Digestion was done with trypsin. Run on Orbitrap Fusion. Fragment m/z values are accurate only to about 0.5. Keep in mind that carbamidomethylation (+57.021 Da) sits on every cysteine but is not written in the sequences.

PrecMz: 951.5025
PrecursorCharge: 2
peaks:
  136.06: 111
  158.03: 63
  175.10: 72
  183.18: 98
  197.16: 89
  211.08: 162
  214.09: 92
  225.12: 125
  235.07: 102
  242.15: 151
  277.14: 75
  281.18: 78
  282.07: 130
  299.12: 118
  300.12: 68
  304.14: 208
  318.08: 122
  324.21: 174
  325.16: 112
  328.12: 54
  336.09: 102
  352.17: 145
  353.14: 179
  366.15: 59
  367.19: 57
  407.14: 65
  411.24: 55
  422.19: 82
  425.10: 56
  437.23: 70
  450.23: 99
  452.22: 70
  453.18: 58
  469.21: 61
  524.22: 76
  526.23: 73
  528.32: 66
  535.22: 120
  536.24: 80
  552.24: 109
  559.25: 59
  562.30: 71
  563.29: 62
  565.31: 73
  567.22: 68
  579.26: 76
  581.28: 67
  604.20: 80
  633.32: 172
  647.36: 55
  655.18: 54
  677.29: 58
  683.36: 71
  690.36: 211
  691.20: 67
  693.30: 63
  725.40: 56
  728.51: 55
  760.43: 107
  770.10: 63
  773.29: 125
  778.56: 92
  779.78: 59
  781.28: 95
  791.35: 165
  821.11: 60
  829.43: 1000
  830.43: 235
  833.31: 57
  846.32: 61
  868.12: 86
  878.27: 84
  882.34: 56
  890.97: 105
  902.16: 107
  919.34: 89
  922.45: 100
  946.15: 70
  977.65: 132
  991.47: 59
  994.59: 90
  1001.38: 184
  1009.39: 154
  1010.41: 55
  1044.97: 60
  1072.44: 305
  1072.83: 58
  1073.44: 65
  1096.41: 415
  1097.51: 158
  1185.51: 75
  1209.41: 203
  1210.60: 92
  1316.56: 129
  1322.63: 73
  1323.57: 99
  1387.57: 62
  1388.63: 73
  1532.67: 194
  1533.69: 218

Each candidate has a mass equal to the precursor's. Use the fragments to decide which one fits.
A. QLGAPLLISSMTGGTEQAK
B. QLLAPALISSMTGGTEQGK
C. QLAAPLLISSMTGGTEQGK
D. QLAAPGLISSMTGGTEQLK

Final answer: A, QLGAPLLISSMTGGTEQAK.

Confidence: almost certain
Fragment annotation: 633.32 is y6 | 690.36 is y7 | 791.35 is y8 | 922.45 is y9 | 1009.39 is y10 | 1096.41 is y11 | 1209.41 is y12 | 1322.63 is y13 | 1532.67 is y15 | 242.15 is b2 | 299.12 is b3 | 693.30 is b7 | 328.12 is y3-H2O | 559.25 is y5-NH3 | 773.29 is y8-H2O | 991.47 is y10-H2O | 225.12 is b2-NH3 | 281.18 is b3-H2O | 282.07 is b3-NH3 | 352.17 is b4-H2O | 353.14 is b4-NH3 | 450.23 is b5-NH3 | 562.30 is b6-H2O | 214.09 is a2 | 552.24 is a6 | 778.56 is a8 | 691.20 is y7 iso1 | 1010.41 is y10 iso1 | 1097.51 is y11 iso1 | 1210.60 is y12 iso1 | 1533.69 is y15 iso1